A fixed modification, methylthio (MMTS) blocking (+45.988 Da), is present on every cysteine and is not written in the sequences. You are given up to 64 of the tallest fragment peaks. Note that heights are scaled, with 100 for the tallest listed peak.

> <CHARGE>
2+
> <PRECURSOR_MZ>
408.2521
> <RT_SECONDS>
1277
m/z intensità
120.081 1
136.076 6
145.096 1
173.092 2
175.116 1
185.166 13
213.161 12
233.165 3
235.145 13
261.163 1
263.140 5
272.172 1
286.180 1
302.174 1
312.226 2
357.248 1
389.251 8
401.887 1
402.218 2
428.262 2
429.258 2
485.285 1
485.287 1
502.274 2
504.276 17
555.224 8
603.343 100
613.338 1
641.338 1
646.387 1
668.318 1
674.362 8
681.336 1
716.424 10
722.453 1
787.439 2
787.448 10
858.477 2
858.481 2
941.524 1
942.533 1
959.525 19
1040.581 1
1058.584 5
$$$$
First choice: VIVDLTR, very high, 98%
Modifications: none
Theoretical neutral mass: 814.4913 Da
Explained intensity: 59%
Bond coverage: 5 of 6
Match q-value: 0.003
Organism: Trypanosoma brucei
Fragment ions: 603.343 y5+, 504.276 y4+, 185.166 a2+, 213.161 b2+, 716.424 y6+, 389.251 y3+, 312.226 b3+, 302.174 y5++, 175.116 y1+

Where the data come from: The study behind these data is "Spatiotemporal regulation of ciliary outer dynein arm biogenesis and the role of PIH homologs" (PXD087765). Sample organism: Trypanosoma brucei. Proteolysis: trypsin. Mass spectrometer: TripleTOF 5600.